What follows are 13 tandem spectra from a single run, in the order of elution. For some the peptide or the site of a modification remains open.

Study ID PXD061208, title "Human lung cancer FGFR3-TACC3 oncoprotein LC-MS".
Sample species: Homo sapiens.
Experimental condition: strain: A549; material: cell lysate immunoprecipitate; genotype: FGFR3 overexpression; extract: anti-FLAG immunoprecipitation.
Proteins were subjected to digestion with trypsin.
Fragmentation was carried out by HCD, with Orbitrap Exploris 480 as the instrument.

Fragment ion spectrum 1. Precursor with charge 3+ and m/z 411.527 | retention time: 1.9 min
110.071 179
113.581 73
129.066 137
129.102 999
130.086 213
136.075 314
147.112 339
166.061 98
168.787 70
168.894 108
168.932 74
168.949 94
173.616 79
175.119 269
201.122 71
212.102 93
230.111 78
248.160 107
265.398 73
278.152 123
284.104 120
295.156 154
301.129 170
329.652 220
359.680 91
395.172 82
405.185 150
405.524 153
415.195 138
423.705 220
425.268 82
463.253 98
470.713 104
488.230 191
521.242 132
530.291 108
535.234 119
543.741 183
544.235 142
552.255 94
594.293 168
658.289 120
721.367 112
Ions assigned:
175.119	y1
295.156	y4(2+)
359.680	y5(2+)
405.185	precursor-H2O(3+)
405.524	precursor-NH3(3+)
415.195	y6-NH3(2+)
423.705	y6(2+)
488.230	y7(2+)
543.741	y8-NH3(2+)
544.235	int(EERE)
552.255	y8(2+)
Peptide call: QQEQEERER selected as M+1
ID confidence: 99%
Chemical formula: C47H78N18O21
Calculated mass: 1230.5589 Da
Explained intensity: 26%

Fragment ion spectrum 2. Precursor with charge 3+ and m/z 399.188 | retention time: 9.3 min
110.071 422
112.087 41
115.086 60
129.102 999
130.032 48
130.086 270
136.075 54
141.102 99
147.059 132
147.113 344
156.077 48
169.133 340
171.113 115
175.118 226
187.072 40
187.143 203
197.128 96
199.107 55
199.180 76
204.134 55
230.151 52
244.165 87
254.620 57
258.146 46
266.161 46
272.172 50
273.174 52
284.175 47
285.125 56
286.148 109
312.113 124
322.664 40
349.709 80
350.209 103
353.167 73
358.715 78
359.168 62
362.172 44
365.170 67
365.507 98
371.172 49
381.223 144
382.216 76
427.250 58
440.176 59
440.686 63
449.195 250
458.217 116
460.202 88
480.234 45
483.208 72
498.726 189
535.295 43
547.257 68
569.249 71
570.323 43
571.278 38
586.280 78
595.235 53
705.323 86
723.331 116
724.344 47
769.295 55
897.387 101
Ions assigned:
110.071	immonium H
129.102	y1-H2O
130.086	y1-NH3
147.113	y1
171.113	a2
199.107	b2
266.161	y2-H2O
284.175	y2
285.125	y4-NH3(2+)
362.172	y5(2+)
365.170	y8(3+)
365.507	y8(3+) 13C
440.686	y6-NH3(2+)
449.195	y6(2+)
458.217	y3
498.726	y7(2+)
547.257	y8(2+)
569.249	y4-NH3
586.280	y4
723.331	y5
897.387	y6
Peptide call: TPVC[+71.0371]HQC[+71.0371]HK selected as M+1
ID confidence: 90%

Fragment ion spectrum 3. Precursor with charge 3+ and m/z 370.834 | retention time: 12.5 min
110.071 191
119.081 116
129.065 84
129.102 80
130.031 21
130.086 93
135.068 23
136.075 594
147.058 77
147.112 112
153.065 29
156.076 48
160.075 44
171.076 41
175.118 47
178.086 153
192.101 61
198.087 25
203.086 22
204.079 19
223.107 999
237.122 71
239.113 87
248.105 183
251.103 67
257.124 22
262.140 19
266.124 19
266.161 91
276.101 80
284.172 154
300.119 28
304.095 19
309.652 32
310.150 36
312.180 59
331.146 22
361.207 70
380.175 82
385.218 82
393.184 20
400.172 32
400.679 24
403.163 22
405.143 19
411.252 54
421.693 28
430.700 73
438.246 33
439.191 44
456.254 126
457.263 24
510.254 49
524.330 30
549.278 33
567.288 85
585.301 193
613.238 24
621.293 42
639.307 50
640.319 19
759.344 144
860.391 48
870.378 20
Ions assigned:
110.071	immonium H
129.102	y1-H2O
130.086	y1-NH3
136.075	immonium Y
147.112	y1
223.107	a2
239.113	int(TH)
248.105	int(TC[+71.0371]-CO)
251.103	b2
266.161	y2-H2O
276.101	int(TC[+71.0371])
284.172	y2
304.095	int(C[+71.0371]E)
310.150	int(ATH)
380.175	y6(2+)
385.218	y3
405.143	int(TC[+71.0371]E)
421.693	y7-H2O(2+)
430.700	y7(2+)
438.246	y4-H2O
439.191	int(EATH)
456.254	y4
567.288	y5-H2O
585.301	y5
759.344	y6
860.391	y7
Peptide call: SYTC[+71.0371]EATHK
ID confidence: 90%

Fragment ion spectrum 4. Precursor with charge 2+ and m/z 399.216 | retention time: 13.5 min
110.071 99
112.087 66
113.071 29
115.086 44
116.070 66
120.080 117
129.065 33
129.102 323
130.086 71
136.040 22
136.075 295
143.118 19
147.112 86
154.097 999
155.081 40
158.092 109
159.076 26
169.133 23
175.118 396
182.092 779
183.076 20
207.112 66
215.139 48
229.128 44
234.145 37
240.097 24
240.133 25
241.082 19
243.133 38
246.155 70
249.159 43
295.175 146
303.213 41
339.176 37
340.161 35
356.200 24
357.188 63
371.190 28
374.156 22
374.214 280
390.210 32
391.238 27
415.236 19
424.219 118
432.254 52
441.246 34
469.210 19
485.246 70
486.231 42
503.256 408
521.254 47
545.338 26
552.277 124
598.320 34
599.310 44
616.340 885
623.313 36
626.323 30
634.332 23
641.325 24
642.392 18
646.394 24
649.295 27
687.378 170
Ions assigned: nothing assigned
Peptide call: none found

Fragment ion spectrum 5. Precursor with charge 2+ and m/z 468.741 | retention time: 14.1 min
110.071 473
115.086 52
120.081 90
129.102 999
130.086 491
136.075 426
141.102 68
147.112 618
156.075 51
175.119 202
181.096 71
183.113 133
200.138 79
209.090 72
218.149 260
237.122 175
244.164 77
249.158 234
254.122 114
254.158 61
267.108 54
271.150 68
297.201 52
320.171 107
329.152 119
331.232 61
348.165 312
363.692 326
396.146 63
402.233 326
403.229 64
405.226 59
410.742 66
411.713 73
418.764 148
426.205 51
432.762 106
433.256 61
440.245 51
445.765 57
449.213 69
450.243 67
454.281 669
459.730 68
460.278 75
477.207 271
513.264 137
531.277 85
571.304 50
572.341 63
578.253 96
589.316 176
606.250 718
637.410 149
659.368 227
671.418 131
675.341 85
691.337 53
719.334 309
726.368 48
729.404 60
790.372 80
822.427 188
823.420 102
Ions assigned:
110.071	immonium H
129.102	y1-H2O
130.086	y1-NH3
147.112	y1
183.113	a2
200.138	y2-H2O
218.149	y2
267.108	int(HE)
320.171	a3
331.232	y3
348.165	b3
363.692	y6(2+)
449.213	a4
460.278	y4
477.207	b4
571.304	y5-H2O
578.253	a5
589.316	y5
606.250	b5
691.337	a6
719.334	b6
726.368	y6
790.372	b7
Peptide call: (-18.01)-EVHEELAK
ID confidence: 70%

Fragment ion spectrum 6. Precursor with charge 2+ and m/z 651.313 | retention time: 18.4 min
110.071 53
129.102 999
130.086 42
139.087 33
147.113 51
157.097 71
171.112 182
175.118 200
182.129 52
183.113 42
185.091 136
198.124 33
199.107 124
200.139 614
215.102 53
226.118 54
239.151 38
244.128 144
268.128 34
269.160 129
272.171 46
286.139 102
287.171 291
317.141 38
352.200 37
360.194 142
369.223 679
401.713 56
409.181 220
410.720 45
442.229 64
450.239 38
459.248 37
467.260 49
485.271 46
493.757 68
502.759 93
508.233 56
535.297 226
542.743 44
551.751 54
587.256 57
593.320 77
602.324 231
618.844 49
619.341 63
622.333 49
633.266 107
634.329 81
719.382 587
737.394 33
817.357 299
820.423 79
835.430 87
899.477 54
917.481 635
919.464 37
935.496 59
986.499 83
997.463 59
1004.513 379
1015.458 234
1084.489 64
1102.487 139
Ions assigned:
157.097	int(SP-CO)
171.112	int(PT-CO)
175.118	y1
182.129	b2-H2O
183.113	b2-NH3
185.091	int(SP)
199.107	int(PT)
200.139	b2
268.128	int(SPT-H2O)
269.160	b3-H2O
272.171	y2
286.139	int(SPT)
287.171	b3
352.200	y3-NH3
360.194	y7-H3PO4(2+)
369.223	y3
409.181	y7(2+)
410.720	y8-H3PO4(2+)
459.248	y9-H3PO4(2+)
467.260	b5-H2O
485.271	b5
502.759	y10-H3PO4(2+)
508.233	y9(2+)
535.297	y5-H3PO4
542.743	y10-H2O(2+)
551.751	y10(2+)
602.324	precursor-H3PO4(2+)
622.333	y6-H3PO4
719.382	y7-H3PO4
817.357	y7
820.423	y8-H3PO4
835.430	b9-H3PO4
917.481	y9-H3PO4
1004.513	y10-H3PO4
1015.458	y9
1084.489	y10-H2O
1102.487	y10
Peptide call: AKSPTPSPS(+79.97)PPR
ID confidence: 98%
Chemical formula: C53H89N16O20P
Calculated mass: 1300.6177 Da
Explained intensity: 72%

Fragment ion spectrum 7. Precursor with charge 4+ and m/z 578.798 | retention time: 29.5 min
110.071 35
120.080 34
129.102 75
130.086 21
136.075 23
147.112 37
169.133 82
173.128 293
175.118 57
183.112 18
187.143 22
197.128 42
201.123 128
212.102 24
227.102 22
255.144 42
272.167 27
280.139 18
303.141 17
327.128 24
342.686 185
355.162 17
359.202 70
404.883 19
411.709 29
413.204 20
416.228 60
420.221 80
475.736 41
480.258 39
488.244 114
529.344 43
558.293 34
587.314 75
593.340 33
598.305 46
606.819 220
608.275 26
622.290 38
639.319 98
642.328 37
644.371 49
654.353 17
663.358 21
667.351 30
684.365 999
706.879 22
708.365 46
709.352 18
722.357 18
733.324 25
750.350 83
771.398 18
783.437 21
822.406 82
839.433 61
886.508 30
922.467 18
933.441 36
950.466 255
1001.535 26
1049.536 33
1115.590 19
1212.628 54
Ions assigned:
175.118	y1
404.883	y10(3+)
416.228	b3
529.344	y4
558.293	y9(2+)
598.305	y10-NH3(2+)
606.819	y10(2+)
642.328	b5
644.371	y5
654.353	y11-H2O(2+)
663.358	y11(2+)
706.879	y12(2+)
771.398	y13(2+)
886.508	y7
1001.535	y8
1115.590	y9
1212.628	y10
Peptide call: C[+71.0371]KLPEQESLPNDNKDILQR selected as M+1
ID confidence: 90%

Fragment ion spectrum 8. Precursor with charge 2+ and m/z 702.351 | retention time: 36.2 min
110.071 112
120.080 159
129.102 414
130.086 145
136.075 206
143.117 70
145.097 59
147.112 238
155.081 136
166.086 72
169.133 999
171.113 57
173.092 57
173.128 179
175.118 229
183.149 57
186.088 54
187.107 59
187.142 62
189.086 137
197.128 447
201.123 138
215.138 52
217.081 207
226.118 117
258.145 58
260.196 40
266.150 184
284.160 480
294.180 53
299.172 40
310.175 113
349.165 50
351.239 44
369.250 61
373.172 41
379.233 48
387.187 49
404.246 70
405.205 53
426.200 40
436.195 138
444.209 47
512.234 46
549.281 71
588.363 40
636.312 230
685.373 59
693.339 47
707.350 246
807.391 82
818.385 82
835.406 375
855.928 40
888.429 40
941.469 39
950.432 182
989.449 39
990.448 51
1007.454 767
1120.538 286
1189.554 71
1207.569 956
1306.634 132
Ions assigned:
143.117	int(LG-CO)
169.133	a2
171.113	int(LG)
173.128	int(SL-CO)
175.118	y1
187.107	int(VS)
197.128	b2
201.123	int(SL)
258.145	int(SLG)
266.150	b3-H2O
284.160	b3
349.165	y2
373.172	int(SLGD)
379.233	b4-H2O
436.195	y3
549.281	y4
636.312	y5
693.339	precursor-H2O(2+)
707.350	y6
818.385	y7-NH3
835.406	y7
950.432	y8
989.449	y9-H2O
1007.454	y9
1120.538	y10
1189.554	y11-H2O
1207.569	y11
1306.634	y12
Peptide call: PVSLGDQASISC[+71.0371]R
ID confidence: 90%

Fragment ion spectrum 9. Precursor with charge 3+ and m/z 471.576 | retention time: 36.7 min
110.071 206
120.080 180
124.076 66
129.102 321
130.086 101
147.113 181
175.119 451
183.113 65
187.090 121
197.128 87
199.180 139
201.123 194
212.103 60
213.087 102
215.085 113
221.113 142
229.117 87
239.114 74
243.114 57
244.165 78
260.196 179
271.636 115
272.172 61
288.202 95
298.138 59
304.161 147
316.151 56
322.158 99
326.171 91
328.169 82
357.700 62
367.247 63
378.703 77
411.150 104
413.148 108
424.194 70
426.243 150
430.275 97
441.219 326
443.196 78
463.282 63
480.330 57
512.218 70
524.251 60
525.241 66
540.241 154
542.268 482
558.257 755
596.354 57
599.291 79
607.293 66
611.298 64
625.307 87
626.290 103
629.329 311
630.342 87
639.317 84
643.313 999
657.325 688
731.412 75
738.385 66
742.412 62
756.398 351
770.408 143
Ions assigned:
110.071	immonium H
175.119	y1
197.128	b2-CH4SO
201.123	int(LD-CO)
221.113	y3(2+)
229.117	int(LD)
239.114	int(TH)
243.114	b2-H2O
271.636	y4(2+)
298.138	int(LDS(-18.01))
304.161	y2
322.158	y5(2+)
378.703	y6(2+)
424.194	y3-NH3
441.219	y3
524.251	y4-H2O
525.241	y4-NH3
540.241	b5-H2O
542.268	y4
558.257	b5
625.307	y5-H2O
626.290	y5-NH3
629.329	a6
639.317	b6-H2O
643.313	y5
657.325	b6
738.385	y6-H2O
742.412	a7
756.398	y6
770.408	b7
Peptide call: M(+15.99)LLDS(-18.01)VLTTHER
ID confidence: 40%
Lower-ranked matches: M(+15.99)LLD(-18.01)SVLTTHER 40%

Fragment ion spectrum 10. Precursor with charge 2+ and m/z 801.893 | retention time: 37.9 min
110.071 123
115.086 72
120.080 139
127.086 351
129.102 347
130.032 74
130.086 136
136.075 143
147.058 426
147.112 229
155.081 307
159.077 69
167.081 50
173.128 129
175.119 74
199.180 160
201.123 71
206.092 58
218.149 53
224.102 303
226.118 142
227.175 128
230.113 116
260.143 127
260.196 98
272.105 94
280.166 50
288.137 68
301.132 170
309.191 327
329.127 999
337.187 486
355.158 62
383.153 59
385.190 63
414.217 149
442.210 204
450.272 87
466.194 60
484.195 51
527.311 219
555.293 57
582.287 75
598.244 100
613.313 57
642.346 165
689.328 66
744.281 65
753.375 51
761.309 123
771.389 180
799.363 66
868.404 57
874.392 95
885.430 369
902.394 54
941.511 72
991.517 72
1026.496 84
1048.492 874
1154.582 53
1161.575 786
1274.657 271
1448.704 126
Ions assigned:
127.086	a2
129.102	y1-H2O
130.086	y1-NH3
136.075	immonium Y
147.112	y1
155.081	b2
199.180	int(II-CO)
227.175	int(II)
260.143	int(C[+71.0371]I-CO)
260.196	y2
272.105	int(PC[+71.0371])
288.137	int(C[+71.0371]I)
301.132	a3
329.127	b3
383.153	int(DN[-17.0265]GI)
385.190	int(PC[+71.0371]I)
414.217	a4
442.210	b4
555.293	b5
642.346	y6
753.375	y7-H2O
771.389	y7
868.404	y8-NH3
885.430	y8
1048.492	y9
1161.575	y10
1274.657	y11
1448.704	y12
Peptide call: GPC[+71.0371]IIYNEDN[-17.0265]GIIK
ID confidence: 40%

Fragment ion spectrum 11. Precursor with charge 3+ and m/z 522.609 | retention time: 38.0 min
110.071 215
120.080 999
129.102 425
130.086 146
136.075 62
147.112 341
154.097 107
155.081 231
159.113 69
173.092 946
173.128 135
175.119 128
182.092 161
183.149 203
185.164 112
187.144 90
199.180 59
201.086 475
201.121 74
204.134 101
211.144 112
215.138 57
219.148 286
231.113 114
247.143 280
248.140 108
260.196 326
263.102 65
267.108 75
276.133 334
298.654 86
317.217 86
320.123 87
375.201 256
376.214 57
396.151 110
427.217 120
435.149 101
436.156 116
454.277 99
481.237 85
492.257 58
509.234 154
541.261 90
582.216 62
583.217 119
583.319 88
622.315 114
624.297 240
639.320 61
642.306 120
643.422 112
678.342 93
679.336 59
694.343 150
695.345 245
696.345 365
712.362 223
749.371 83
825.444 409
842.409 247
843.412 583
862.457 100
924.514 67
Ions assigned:
110.071	immonium H
129.102	y1-H2O
130.086	y1-NH3
147.112	y1
159.113	y3(2+)
183.149	a2
204.134	y2
211.144	b2
317.217	y3
396.151	int(EEH)
427.217	b4
454.277	y4
509.234	int(IEEH)
541.261	b5
583.319	y5
624.297	b6-H2O
642.306	b6
678.342	y12(2+)
712.362	y6
825.444	y7
924.514	y8
Peptide call: PLTDNTVIEEHLGK
ID confidence: 99%
Chemical formula: C68H112N18O24
Calculated mass: 1564.8097 Da
Explained intensity: 30%
Peptide ends: one end was not made by the enzyme

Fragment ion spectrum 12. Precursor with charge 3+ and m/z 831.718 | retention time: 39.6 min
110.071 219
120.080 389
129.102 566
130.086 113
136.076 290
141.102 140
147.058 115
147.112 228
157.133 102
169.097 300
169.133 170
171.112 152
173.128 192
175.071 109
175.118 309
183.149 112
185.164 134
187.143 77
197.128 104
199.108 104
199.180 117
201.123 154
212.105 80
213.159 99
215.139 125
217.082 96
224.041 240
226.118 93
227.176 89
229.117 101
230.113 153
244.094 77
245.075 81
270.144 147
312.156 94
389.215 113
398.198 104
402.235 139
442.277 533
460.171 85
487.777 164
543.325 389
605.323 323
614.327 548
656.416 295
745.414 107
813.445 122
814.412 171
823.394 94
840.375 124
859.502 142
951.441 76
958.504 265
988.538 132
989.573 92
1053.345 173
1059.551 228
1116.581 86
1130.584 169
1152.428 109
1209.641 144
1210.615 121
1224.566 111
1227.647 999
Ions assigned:
141.102	int(PA-CO)
169.097	int(PA)
171.112	int(GI)
175.071	b2
175.118	y1
185.164	int(VI-CO)
187.143	int(LT-CO)
197.128	int(LT-H2O)
199.108	int(TP)
213.159	int(VI)
215.139	int(LT)
217.082	int(SE)
230.113	int(TQ)
244.094	b3-H2O
245.075	int(ED)
270.144	int(PAT)
442.277	y4
460.171	b5-H2O
543.325	y5
605.323	y11-H2O(2+)
614.327	y11(2+)
656.416	y6
958.504	y8
1053.345	b10
1059.551	y9
1130.584	y10
1152.428	b11
1209.641	y11-H2O
1210.615	y11-NH3
1227.647	y11
Peptide call: SSSSESEDEDVIPATQC[+71.0371]LTPGIR selected as M+1
ID confidence: 90%

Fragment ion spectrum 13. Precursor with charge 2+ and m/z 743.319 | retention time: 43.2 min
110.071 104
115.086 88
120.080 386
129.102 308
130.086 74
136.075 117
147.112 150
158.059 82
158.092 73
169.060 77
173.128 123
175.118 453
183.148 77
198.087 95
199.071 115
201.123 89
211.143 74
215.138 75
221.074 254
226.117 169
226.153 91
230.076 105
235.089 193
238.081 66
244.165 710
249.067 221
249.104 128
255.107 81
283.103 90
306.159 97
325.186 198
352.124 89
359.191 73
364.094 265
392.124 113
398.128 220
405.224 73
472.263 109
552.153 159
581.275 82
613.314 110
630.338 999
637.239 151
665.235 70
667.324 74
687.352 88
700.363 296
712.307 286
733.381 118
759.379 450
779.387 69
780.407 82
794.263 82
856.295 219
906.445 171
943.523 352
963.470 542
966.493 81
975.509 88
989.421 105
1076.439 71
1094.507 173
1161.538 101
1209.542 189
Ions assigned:
120.080	immonium F
158.092	y1-NH3
175.118	y1
306.159	y2
325.186	int(PQV)
392.124	b3
405.224	y3
613.314	y5-NH3
630.338	y5
759.379	y6
856.295	b7
906.445	y7
963.470	y8
1094.507	y9
Peptide call: M(+15.99)FD(-18.01)MGFEPQVMR
ID confidence: 55%